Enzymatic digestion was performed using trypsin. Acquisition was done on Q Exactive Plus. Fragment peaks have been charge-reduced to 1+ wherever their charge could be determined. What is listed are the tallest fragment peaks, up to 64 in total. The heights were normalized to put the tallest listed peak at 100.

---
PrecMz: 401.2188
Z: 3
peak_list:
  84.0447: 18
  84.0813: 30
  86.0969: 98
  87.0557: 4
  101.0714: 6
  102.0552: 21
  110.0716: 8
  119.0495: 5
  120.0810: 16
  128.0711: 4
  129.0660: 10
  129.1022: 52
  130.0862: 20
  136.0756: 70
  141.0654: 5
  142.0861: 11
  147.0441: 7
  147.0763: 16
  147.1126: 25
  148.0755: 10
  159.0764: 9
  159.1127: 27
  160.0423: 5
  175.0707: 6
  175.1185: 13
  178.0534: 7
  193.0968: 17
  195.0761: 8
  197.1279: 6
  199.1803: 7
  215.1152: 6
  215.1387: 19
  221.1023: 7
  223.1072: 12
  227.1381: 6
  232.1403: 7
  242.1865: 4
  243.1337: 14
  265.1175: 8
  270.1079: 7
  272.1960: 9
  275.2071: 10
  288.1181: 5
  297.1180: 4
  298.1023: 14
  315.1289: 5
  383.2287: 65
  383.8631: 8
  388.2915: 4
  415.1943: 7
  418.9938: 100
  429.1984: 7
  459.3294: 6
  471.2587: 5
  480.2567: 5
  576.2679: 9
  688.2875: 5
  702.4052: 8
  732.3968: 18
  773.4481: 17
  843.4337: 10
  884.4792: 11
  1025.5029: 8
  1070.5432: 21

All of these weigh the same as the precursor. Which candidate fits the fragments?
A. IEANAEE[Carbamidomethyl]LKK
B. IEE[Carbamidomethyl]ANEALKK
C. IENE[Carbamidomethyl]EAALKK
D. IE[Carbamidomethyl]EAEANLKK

Answer: B
Matched b and y ions stand at 5 for A, 9 for B, 6 for C and 6 for D.

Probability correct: 0.90
Fragment ions: 147.11 (y1 +K), 275.21 (y2 +K), 388.29 (y3 +L), 459.33 (y4 +A), 702.41 (y6 +NE), 773.45 (y7 +A), 480.26 (y8++ +E[Carbamidomethyl]), 243.13 (b2 +IE), 429.20 (b3 +E[Carbamidomethyl]), 129.10 (y1-H2O), 130.09 (y1-NH3), 471.26 (y8-H2O++), 1070.54 (y9-H2O), 215.14 (a2), 297.12 (ANE-H2O internal), 315.13 (ANE internal), 84.04 (E-H2O immonium), 84.08 (K-NH3 immonium), 86.10 (L/I immonium), 87.06 (N immonium), 102.06 (E immonium)